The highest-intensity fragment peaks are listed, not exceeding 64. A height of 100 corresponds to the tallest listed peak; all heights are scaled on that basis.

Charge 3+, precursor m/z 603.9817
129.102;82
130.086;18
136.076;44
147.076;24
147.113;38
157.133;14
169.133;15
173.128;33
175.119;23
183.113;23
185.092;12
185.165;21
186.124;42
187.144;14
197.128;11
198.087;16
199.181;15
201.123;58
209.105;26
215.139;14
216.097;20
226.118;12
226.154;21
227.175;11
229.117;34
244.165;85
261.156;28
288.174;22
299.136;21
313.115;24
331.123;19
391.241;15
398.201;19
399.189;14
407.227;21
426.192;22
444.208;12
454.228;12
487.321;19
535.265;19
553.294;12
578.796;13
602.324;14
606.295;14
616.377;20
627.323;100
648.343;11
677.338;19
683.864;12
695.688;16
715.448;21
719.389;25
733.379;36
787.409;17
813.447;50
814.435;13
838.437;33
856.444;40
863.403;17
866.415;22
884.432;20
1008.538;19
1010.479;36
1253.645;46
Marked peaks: y1+ +K 147.113; y2+ +P 244.165; y5+ +AWF 648.343; y6+ +A 719.389; y7+ +H 856.444; y10++ +SNV 578.796; y11+ +P 1253.645; y11++ 627.323; y12++ +L 683.864; b2+ +LD 229.117; b4+ +NT 444.208; y1-H2O+ 129.102; y1-NH3+ 130.086; y2-H2O+ 226.154; b4-H2O+ 426.192; a2+ 201.123; internal PSN 299.136; internal DNT-H2O 313.115; internal DNT 331.123; internal PSNV 398.201; internal PSNVH 535.265; internal PSNVHA 606.295
Peptide call: LDNTLPSNVHAAWFPK (99%)
Formula: C84H124N22O23
Error: +1.3 ppm
Bonds covered: 9 of 15
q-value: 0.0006
Source protein: F5/8 type C domain-containing protein (PMEA_00001637, A0AAU9WC68)
Residues: 996-1011
Observed mass: 1808.923 Da

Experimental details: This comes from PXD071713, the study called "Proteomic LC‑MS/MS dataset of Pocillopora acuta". Origin (species): Pocillopora acuta. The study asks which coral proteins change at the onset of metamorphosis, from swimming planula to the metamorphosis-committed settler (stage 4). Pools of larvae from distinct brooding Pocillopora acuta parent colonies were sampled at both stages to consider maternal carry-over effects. Sample details: material: whole larvae (pool of 10); time: stage 4 settler. The proteins underwent trypsin digestion. Fragment spectra were generated by HCD and measured on Q Exactive HF.